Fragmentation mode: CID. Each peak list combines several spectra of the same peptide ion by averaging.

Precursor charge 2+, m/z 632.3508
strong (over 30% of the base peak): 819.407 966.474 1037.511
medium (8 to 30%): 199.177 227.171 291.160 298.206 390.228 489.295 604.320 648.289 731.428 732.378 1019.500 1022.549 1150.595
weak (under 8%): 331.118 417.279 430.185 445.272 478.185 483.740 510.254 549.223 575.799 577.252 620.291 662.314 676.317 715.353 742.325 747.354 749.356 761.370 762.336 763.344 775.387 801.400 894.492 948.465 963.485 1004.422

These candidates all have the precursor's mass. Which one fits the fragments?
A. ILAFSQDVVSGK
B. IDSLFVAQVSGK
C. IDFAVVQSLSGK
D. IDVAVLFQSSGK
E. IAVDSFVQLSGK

Result: A, ILAFSQDVVSGK. How many b and y ions does each candidate match? 15 for A, 4 for B, 3 for C, 3 for D and 4 for E.

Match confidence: 0.99
Peaks accounted for: y10 = 1037.51; y8 = 819.41; y9 = 966.47; y7 = 732.38; y6 = 604.32; b3 = 298.21; y11 = 1150.60; b2 = 227.17; y4 = 390.23; y3 = 291.16; a2 = 199.18; y5 = 489.30; y10-H2O = 1019.50; y11++ = 575.80; y9++ = 483.74; internal SQDV = 430.19; y7-NH3 = 715.35; internal SQD = 331.12; internal FSQD = 478.19; a4 = 417.28; b7 = 775.39; y8-H2O = 801.40; y9-H2O = 948.47; y10-H2O++ = 510.25; b4 = 445.27